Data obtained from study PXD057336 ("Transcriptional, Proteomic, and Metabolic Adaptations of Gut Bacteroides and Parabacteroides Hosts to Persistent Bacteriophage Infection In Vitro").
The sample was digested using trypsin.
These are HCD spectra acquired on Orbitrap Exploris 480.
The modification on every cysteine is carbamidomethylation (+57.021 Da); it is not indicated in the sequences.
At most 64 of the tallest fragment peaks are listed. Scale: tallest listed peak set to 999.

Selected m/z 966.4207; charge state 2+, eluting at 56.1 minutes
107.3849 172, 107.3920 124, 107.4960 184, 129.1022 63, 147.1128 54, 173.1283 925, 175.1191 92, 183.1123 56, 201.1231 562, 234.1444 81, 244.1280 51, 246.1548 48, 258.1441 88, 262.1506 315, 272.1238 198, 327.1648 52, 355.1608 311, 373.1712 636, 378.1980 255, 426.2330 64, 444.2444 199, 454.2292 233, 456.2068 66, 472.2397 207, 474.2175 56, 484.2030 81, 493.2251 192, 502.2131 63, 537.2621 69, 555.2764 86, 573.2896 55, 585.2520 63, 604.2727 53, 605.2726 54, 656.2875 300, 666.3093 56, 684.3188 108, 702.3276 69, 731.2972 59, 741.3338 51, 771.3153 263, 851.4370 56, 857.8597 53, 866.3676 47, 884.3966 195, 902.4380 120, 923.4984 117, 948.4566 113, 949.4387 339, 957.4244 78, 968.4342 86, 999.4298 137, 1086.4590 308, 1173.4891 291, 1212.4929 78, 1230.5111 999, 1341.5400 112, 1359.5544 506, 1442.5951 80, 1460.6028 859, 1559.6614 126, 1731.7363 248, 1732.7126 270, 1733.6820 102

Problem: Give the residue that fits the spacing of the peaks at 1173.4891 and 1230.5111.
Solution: The difference is 57.0220, which corresponds to glycine (G), residue mass 57.0215.

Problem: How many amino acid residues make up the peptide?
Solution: Residues: 19.

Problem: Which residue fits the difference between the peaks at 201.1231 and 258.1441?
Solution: Observed 57.0210, residue mass 57.0215, matched to glycine (G).

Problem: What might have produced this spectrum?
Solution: TVGDVTEGSSDLDYDGSSK
Reliability: 0.99

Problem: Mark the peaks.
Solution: y_1-18 = 129.1022; y_1 = 147.1128; a_2 = 173.1283; b_2-18 = 183.1123; b_2 = 201.1231; y_2 = 234.1444; b_3 = 258.1441; VGD internal = 272.1238; b_4-18 = 355.1608; b_4 = 373.1712; y_4 = 378.1980; a_5 = 444.2444; b_5-18 = 454.2292; b_5 = 472.2397; y_5 = 493.2251; b_6-18 = 555.2764; b_6 = 573.2896; y_6 = 656.2875; b_7-18 = 684.3188; b_7 = 702.3276; b_8-18 = 741.3338; y_7 = 771.3153; y_17(2+) = 866.3676; y_8 = 884.3966; precursor-18(2+) = 957.4244; y_9 = 999.4298; y_10 = 1086.4590; y_11 = 1173.4891; y_12-18 = 1212.4929; y_12 = 1230.5111; y_13-18 = 1341.5400; y_13 = 1359.5544; y_14-18 = 1442.5951; y_14 = 1460.6028; y_15 = 1559.6614